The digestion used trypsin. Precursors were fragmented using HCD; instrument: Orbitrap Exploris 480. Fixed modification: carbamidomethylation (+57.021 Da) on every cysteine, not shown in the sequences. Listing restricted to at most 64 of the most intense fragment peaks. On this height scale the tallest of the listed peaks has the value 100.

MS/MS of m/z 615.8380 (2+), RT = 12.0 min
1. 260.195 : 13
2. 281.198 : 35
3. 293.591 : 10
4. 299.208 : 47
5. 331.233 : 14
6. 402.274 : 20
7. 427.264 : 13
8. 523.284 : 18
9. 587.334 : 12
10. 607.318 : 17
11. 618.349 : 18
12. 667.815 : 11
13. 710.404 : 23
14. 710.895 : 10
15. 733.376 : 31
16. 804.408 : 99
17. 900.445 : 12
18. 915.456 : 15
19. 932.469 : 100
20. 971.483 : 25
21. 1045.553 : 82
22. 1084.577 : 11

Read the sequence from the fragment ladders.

Neutral mass 1229.661 Da (precursor m/z 615.8380, 2+).

Here is the y series, read from the C-terminus and starting from water plus a proton (19.018):
y2 260.195: +241.177 = a gap (could be K + L/I, in either order)
y3 331.233: +71.038 = A
y4 402.274: +71.041 = A
y6 618.349: +216.075 = a gap (could be D + T, or E + S, in either order)
y7 733.376: +115.027 = D
y8 804.408: +71.032 = A
y9 932.469: +128.061 = Q
y10 1045.553: +113.084 = L/I
The gap from the last y ion to the whole peptide (MH+) is 185.12, which corresponds to a gap (could be G + K, in either order)

From the N-terminus, the b series, with one proton (1.007) as its origin:
b 299.208: +298.201 = a stretch of undetermined residues
b 427.264: +128.056 = Q
b 900.445: +473.181 = a stretch of undetermined residues
b 971.483: +71.038 = A
b 1084.577: +113.094 = L/I
The gap from the last b ion to the whole peptide (MH+, less water) is 128.08, which corresponds to K

That gives [185.12 Da]LQAD[216.075 Da]AALK; these steps do not settle the rest. L stands for leucine or isoleucine, which have the same mass.

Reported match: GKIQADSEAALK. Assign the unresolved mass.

Gap 185.12 -> GK (185.116)
Gap 216.075 -> SE (216.075)
Calculated mass 1229.662 Da; observed 1229.661 Da.

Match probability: 0.99
Fragment annotation: y2 260.195 | y3 331.233 | y4 402.274 | y6 618.349 | y7 733.376 | y8 804.408 | y9 932.469 | y10 1045.553 | y10^2+ 523.284 | y11^2+ 587.334 | b3 299.208 | b4 427.264 | b9 900.445 | b10 971.483 | b11 1084.577 | y9-NH3 915.456 | b3-H2O 281.198 | prec-NH3^2+ 607.318